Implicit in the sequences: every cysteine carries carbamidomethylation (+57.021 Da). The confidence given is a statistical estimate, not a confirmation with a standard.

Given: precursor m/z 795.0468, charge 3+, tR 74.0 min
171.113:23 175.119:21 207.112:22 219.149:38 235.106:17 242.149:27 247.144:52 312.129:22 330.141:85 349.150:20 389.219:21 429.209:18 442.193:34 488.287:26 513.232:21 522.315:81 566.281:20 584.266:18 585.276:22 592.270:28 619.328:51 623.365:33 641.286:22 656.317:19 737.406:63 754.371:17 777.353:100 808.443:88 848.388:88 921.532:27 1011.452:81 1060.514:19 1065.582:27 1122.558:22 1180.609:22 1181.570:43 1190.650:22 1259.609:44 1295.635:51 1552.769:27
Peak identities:
mz,ion
171.113,int. GL
207.112,int. YA-CO
219.149,a2
235.106,int. YA
242.149,int. LQ
247.144,b2
312.129,y3-H2O
330.141,y3
349.150,int. GQY
389.219,int. FLQ
429.209,y4
442.193,int. PSEQ
488.287,b4
513.232,int. PSEQA
584.266,int. PSEQAA
592.270,y5
619.328,b5
777.353,y7
848.388,y8
1011.452,y9
1060.514,b9
1259.609,b12
Best hit: VFLQMPSEQAAGLYAGQYVHSS
ID confidence: 0.99
Not ruled out: -
Modified residues: none | Formula: C107H159N27O33S | Mass error: -5.4 ppm | Explained intensity: 58% | Measured neutral mass: 2382.119 Da | Order not shown by the fragments: V1-F2, L3-Q4, P6-Q9, A10-G12, G16-Q17, H20-S22

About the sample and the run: This sample is of Homo sapiens origin. Experimental condition: material: lung tissue; clinical group: lung adenocarcinoma tumor; method: nanoLC-MS/MS, Q Exactive Plus, data-dependent, label-free. The technique used to fragment the peptides was HCD.